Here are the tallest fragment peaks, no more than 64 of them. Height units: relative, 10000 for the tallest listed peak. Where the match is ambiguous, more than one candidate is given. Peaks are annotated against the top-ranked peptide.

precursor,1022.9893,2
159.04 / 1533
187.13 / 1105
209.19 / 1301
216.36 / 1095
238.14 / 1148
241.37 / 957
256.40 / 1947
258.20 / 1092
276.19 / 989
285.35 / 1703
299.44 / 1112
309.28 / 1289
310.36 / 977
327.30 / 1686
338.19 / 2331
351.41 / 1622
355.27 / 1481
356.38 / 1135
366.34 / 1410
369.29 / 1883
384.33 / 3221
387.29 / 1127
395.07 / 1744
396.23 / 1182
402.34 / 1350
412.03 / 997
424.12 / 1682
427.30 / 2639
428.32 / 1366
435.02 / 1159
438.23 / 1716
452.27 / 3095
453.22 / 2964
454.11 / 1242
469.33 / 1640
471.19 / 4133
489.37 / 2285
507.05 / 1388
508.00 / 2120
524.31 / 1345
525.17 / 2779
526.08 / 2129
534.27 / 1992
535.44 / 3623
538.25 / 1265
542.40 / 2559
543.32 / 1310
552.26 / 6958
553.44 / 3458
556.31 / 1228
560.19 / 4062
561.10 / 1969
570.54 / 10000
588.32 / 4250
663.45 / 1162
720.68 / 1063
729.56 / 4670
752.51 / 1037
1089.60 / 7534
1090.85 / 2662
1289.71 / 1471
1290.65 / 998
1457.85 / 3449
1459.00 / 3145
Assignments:
y10 1089.60
y14^2+ 729.56
b7 588.32
b6-H2O 471.19
y14 1457.85
b5-H2O 384.33
y14 isotope 1459.00
b6 489.37
y4 534.27
y12 1289.71
b5 402.34
y5 663.45
y3-H2O 387.29
b2 187.13
y2-H2O 258.20
y12 isotope 1290.65
y2 276.19
Rank 1: GEGGTSVPASLPGGSKEEEEK - 0.90
Mods: none
Calculated monoisotopic mass: 2043.9597 Da
Error: +2.1 ppm
Explained intensity: 31%
Bonds covered: 9 of 20
Precursor neutral mass: 2043.964 Da
Order taken from the database: G1-E2, G3-T5, P8-A9, S10-L11, P12-K16, E20-K21

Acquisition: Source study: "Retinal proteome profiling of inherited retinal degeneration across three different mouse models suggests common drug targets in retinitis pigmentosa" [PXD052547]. Sample organism: Mus musculus. Experimental condition: material: retina; genotype: RhoP23H/WT heterozygous; health: retinitis pigmentosa model (autosomal dominant). Digestion enzyme: trypsin. Run on Orbitrap Fusion Lumos, fragmented with HCD. Low-resolution MS/MS; allow 0.5 m/z on fragment masses.